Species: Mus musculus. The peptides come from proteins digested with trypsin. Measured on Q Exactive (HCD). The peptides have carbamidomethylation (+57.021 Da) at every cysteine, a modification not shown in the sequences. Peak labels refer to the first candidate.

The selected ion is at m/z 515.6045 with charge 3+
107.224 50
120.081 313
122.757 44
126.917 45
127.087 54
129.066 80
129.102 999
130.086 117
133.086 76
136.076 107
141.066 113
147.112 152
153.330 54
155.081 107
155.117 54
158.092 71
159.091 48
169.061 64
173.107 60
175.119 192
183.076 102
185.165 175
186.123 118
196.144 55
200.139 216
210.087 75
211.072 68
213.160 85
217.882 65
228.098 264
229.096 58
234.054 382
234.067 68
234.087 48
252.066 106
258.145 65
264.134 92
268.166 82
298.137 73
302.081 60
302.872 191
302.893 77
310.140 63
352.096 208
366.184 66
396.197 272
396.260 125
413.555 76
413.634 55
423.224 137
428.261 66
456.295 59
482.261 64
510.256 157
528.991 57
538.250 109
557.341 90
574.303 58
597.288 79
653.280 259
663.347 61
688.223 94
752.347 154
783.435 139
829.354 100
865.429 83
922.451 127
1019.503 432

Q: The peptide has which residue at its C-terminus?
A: K, lysine.

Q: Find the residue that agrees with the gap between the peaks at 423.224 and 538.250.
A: The gap comes to 115.026. The residue that fits is aspartate (D), residue mass 115.027.

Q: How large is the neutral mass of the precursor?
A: 1543.792 Da, from (m/z − 1.00728) × 3.

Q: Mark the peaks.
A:
147.11	y1 +K
423.22	y3 +FE
538.25	y4 +D
653.28	y5 +D
752.35	y6 +V
865.43	y7 +L
922.45	y8 +G
1019.50	y9 +P
510.26	y9++
574.30	y10++ +K
228.10	b2 +(+42.01)-AN
129.10	y1-H2O
130.09	y1-NH3
258.15	y2-H2O
210.09	b2-H2O
211.07	b2-NH3
310.14	b3-NH3
663.35	b7-NH3
268.17	internal PGL
396.26	internal VAKP
482.26	internal PGLVD
597.29	internal PGLVDD
120.08	F immonium

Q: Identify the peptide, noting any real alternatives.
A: (+42.01)-ANVAKPGLVDDFEK
Probability: 99%
Lower-ranked matches: none

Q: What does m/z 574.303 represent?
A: The ion y10++ gives the peak at m/z 574.303; it corresponds to the last 10 residues (KPGLVDDFEK), charge 2+.

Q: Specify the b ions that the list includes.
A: b2.

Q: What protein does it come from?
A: ATP synthase peripheral stalk subunit d, mitochondrial (Atp5pd, Q9DCX2), residues 59 to 72.

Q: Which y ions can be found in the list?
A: y1, y3, y4, y5, y6, y7, y8, y9 and y10.